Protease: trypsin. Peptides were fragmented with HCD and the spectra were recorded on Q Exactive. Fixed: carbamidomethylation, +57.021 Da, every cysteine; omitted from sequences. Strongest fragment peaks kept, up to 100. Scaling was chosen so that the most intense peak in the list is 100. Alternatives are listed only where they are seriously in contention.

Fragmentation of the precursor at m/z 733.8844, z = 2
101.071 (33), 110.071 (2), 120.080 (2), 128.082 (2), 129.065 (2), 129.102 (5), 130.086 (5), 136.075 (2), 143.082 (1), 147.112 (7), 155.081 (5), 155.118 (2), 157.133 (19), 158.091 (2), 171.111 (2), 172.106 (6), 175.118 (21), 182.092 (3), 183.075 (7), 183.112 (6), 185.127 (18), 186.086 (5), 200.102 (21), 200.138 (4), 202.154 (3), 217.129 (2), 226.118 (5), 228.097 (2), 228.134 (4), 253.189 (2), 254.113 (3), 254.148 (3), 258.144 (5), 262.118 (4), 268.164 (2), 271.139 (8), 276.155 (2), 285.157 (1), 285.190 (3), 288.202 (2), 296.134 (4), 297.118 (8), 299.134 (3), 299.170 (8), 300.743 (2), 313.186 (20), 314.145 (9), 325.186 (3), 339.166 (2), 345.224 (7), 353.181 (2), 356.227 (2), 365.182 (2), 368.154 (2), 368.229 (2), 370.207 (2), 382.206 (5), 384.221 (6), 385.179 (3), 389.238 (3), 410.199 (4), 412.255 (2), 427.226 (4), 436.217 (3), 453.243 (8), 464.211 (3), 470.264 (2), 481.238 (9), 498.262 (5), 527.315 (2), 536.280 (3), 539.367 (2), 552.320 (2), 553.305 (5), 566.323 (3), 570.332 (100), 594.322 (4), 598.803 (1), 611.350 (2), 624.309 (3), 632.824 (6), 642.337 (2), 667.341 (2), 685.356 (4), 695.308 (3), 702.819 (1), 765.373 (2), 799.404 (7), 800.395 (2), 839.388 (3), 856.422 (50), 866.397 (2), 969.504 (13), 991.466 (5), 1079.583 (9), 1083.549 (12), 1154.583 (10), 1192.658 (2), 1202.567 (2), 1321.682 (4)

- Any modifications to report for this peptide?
  No modifications to list.

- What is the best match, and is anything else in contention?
  LAQANIGNDPQGIR, almost certain

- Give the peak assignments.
  570.332: y_5, 856.422: y_8, 101.071: imm(Q), 175.118: y_1, 200.102: int AQ, 313.186: b_3, 157.133: a_2, 185.127: b_2, 969.504: y_9, 1083.549: y_10, 1154.583: y_11, 481.238: b_5-NH3, 314.145: int QAN, 271.139: int AQA, 299.170: int ANI, 799.404: y_7, 345.224: y_3, 632.824: y_12-H2O^2, 384.221: b_4, 172.106: int AQ-CO, 498.262: b_5, 226.118: int PQ, 553.305: y_5-NH3, 186.086: int AN, 685.356: y_6, 228.134: int NI, 594.322: b_6-NH3, 200.138: int NI-CO, 427.226: int QANI, 839.388: y_8-NH3, 385.179: int AQAN, 285.190: a_3, 288.202: y_2, 171.111: int IG, 158.091: y_1-NH3, 356.227: a_4, 611.350: b_6, 285.157: int NIG

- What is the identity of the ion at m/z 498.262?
  At m/z 498.262 the ion is b_5, which denotes the first 5 residues (LAQAN), charge 1+.